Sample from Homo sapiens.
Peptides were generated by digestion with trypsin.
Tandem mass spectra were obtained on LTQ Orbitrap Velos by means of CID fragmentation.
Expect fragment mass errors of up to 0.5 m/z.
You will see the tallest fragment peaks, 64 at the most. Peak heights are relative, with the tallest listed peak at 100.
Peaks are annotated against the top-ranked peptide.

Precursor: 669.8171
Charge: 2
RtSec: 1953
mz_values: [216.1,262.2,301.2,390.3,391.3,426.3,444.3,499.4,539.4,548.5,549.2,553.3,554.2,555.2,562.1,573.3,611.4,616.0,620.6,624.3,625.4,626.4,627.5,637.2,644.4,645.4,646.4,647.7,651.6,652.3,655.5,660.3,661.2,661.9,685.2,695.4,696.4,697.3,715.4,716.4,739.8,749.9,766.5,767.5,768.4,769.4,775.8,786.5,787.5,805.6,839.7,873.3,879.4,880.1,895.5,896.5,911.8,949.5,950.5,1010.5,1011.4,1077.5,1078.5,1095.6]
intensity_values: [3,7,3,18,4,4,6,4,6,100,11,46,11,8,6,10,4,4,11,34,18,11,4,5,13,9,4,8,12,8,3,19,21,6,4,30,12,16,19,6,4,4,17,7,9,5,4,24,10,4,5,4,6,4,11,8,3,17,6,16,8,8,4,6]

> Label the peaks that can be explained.
553.3 y4, 624.3 y5, 695.4 y6, 786.5 b9, 661.2 parent-H2O^2, 715.4 b8, 625.4 y5 iso1, 390.3 y3, 766.5 y7, 949.5 b10, 1010.5 y9, 697.3 b8-H2O, 644.4 b7, 696.4 y6 iso1, 895.5 y8, 554.2 y4 iso1, 787.5 b9 iso1, 573.3 b6, 768.4 b9-H2O, 896.5 y8 iso1, 1011.4 y9 iso1, 1077.5 b11, 767.5 y7 iso1, 262.2 y2, 444.3 b5, 716.4 b8 iso1, 950.5 b10 iso1, 769.4 b9-H2O iso1, 1078.5 b11 iso1, 391.3 y3 iso1, 426.3 b5-H2O, 301.2 a4, 216.1 b3

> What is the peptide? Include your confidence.
SGALDEAAAYQSR 99%

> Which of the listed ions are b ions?
b3, b5, b6, b7, b8, b9, b10 and b11.